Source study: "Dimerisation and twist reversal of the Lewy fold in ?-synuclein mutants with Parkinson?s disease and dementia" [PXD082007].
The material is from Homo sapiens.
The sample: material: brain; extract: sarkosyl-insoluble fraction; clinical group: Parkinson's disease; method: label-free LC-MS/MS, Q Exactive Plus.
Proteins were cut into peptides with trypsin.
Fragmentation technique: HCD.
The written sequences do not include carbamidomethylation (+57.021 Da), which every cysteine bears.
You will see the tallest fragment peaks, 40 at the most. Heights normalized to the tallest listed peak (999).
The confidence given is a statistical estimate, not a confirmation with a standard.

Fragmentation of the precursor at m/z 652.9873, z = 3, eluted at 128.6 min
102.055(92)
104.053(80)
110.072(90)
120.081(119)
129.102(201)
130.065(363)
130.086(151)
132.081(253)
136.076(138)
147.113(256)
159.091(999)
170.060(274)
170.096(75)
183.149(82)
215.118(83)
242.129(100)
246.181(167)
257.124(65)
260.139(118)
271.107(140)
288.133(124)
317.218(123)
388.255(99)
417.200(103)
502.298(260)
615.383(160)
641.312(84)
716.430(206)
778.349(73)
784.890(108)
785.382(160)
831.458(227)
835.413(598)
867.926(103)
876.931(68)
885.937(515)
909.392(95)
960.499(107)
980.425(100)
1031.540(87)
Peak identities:
* 102.055 = imm. E
* 104.053 = imm. M
* 129.102 = y1-H2O
* 130.086 = y1-NH3
* 136.076 = imm. Y
* 147.113 = y1
* 159.091 = imm. W
* 246.181 = y2
* 257.124 = int. NAA
* 260.139 = a2
* 288.133 = b2
* 317.218 = y3
* 388.255 = y4
* 502.298 = y5
* 615.383 = y6
* 716.430 = y7
* 778.349 = b6-NH3
* 784.890 = y14 2+
* 831.458 = y8
* 835.413 = y15 2+
* 876.931 = y16-H2O 2+
* 885.937 = y16 2+
* 909.392 = b7-NH3
* 960.499 = y9
* 980.425 = b8-NH3
* 1031.540 = y10
Possible identities:
#1 WTTYRSMAEDTINAAVK	0.99
Modifications: none
Theoretical neutral mass: 1955.9411 Da
Backbone bonds with an ion: 13 of 16
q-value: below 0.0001
Species: Homo sapiens
Neutral mass: 1955.940 Da
Residues whose order the peaks leave open: Y4-M7